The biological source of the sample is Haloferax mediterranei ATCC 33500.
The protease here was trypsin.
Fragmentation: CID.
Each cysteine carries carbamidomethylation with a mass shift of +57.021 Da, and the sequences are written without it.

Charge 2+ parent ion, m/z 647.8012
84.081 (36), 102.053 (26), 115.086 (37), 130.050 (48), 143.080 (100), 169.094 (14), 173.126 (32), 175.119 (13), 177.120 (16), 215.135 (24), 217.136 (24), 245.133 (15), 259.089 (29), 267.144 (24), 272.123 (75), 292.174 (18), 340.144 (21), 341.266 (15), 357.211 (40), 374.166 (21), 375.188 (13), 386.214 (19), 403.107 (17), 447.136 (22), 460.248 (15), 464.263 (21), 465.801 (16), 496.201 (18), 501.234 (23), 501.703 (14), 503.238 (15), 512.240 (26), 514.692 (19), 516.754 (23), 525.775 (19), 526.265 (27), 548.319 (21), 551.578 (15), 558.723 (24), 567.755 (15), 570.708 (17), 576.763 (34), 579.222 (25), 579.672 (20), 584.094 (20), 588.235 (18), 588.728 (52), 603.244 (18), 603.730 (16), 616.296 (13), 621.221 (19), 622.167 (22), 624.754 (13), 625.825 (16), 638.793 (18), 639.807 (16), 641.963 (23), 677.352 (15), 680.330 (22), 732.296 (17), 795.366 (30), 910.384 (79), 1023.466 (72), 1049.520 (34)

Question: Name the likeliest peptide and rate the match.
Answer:
#1 AAEIDDDTAAFR: 0.99

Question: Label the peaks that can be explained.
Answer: 102.053 is immonium E | 115.086 is a2 | 143.080 is b2 | 175.119 is y1 | 272.123 is b3 | 447.136 is internal DDDT | 464.263 is y4 | 503.238 is y9-H2O++ | 512.240 is y9++ | 567.755 is y10-H2O++ | 576.763 is y10++ | 638.793 is precursor-H2O++ | 680.330 is y6 | 795.366 is y7 | 910.384 is y8 | 1023.466 is y9

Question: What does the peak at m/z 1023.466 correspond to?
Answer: The ion at m/z 1023.466 is y9, corresponding to the last 9 residues (IDDDTAAFR), charge 1+.

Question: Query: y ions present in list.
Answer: y1, y4, y6, y7, y8, y9 and y10.